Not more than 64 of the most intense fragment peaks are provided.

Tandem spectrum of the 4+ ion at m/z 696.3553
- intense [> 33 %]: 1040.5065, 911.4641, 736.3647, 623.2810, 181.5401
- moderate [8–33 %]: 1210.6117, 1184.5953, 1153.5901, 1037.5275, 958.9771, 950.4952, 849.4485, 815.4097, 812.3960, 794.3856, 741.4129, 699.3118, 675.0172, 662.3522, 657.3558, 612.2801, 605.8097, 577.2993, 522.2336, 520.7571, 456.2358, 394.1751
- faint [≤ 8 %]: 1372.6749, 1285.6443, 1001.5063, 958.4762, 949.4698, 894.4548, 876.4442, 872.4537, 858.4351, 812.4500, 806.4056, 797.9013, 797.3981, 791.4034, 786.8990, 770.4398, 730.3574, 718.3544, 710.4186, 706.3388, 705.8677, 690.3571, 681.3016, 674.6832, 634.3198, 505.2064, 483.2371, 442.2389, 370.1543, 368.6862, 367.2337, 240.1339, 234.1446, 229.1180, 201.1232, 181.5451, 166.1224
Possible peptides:
1) MTHLESLVELGLSSTFSTILTQC[+57.0215]SK (99%)
Mods: carbamidomethylation on C23 | Molecular formula: C120H200N30O41S2 | Monoisotopic mass: 2781.3929 Da | Backbone bonds with an ion: 21 of 24 | Protein match: Proteasome activator complex subunit 4 (PSME4, Q14997) | Residues: 575-599 | Species: Homo sapiens | Precursor neutral mass: 2781.392 Da
Identified fragments: y2 = 234.1446, y3 = 394.1751, y4 = 522.2336, y5 = 623.2810, y6 = 736.3647, y6++ = 368.6862, y7 = 849.4485, y8 = 950.4952, y9 = 1037.5275, y10 = 1184.5953, y11 = 1285.6443, y12 = 1372.6749, y13++ = 730.3574, y14++ = 786.8990, y15++ = 815.4097, b3 = 370.1543, b4 = 483.2371, b5 = 612.2801, b6 = 699.3118, b7 = 812.3960, b8 = 911.4641, b8++ = 456.2358, b9 = 1040.5065, b9++ = 520.7571, b10 = 1153.5901, b10++ = 577.2993, b11 = 1210.6117, b11++ = 605.8097, b12++ = 662.3522, b13++ = 705.8677, y4-NH3 = 505.2064, y6-H2O = 718.3544, y11-H2O++ = 634.3198, y15-H2O++ = 806.4056, b6-H2O = 681.3016, b7-H2O = 794.3856, b18-H2O++ = 958.4762, int. SL = 201.1232, int. VE = 229.1180, b18-H2O++ 13C = 958.9771

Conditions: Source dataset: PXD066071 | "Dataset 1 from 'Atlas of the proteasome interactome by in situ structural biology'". Species of origin: Homo sapiens. Conditions of this sample: treatment: in situ SDA crosslinking with UV; fraction: SEC fraction 5. The protein sample was treated with trypsin for digestion. Instrument: Orbitrap Eclipse.